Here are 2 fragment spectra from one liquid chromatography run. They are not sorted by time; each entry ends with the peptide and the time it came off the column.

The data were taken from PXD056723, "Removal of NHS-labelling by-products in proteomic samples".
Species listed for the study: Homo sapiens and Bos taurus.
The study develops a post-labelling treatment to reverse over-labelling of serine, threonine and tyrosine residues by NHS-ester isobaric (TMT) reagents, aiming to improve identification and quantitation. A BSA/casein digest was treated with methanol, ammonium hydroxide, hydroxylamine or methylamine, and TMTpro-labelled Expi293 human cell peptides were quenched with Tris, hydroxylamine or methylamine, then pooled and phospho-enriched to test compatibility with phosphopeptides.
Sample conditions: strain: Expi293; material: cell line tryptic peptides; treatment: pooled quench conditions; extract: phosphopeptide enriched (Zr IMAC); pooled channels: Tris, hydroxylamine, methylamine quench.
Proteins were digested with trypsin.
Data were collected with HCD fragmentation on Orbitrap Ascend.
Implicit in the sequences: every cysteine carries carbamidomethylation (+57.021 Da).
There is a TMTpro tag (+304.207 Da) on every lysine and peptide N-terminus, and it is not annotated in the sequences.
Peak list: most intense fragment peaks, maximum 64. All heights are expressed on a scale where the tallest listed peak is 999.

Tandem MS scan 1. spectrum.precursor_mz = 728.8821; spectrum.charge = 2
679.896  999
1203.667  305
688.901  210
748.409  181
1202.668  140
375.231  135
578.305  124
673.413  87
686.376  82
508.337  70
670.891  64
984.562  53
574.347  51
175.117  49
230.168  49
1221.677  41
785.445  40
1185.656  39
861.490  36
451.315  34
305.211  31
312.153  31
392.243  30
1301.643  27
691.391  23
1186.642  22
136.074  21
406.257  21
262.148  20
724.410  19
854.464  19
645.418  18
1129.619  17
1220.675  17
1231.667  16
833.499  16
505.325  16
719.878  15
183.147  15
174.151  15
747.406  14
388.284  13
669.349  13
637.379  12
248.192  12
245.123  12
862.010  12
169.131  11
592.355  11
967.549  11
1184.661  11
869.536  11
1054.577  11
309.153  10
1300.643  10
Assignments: y1 (175.117), y2 (262.148), y3 (375.231), y6 (686.376), y7 (785.445), b1 (392.243), b2 (505.325), y2-NH3 (245.123), y6-NH3 (669.349), y8-H3PO4 (854.464), y9-H3PO4 (967.549), b3-H3PO4 (574.347), b4-H3PO4 (673.413), b6-H3PO4 (869.536), b7-H3PO4 (984.562), prec-H3PO4^2 (679.896), prec-H2O^2 (719.878), internal-PVD (312.153), whole tag (305.211)
Hits: {"SLS(ph)VPVDLSR": "99%"}
RT (min): 87.3

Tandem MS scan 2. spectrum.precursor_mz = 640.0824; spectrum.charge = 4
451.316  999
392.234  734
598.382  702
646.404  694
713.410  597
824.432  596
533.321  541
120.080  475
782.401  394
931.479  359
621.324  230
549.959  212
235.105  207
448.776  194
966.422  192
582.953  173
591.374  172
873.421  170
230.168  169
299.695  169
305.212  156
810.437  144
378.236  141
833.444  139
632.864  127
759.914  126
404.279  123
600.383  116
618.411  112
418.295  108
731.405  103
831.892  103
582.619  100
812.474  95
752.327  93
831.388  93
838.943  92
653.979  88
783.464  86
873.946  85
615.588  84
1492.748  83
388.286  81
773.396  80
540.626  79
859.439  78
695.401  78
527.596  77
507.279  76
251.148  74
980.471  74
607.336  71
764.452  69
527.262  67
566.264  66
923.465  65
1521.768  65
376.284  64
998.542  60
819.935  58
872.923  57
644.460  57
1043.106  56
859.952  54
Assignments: y1 (451.316), y2 (598.382), y2^2 (299.695), y3 (713.410), y4 (812.474), y6 (998.542), y11^2 (831.388), b1 (404.279), b2 (533.321), b3 (646.404), b4 (783.464), b4^2 (392.234), b5^2 (448.776), b8^2 (632.864), b12^2 (873.421), b12^3 (582.619), b14^2 (980.471), b14^3 (653.979), y3-H2O (695.401), y11-H3PO4^2 (782.401), y12-H3PO4^2 (838.943), b10-H3PO4^2 (731.405), b11-H3PO4^2 (759.914), b12-H3PO4^2 (824.432), b14-H3PO4^2 (931.479), a1 (376.284), a3 (618.411), prec-H3PO4^4 (615.588), internal-IH (251.148), imm. F (120.080), whole tag (305.212), b12^3 M+1 (582.953), y11^2 M+1 (831.892)
Hits: {"VEIHLPRDQS(ph)GEVDFK": "99%"}
RT (min): 90.9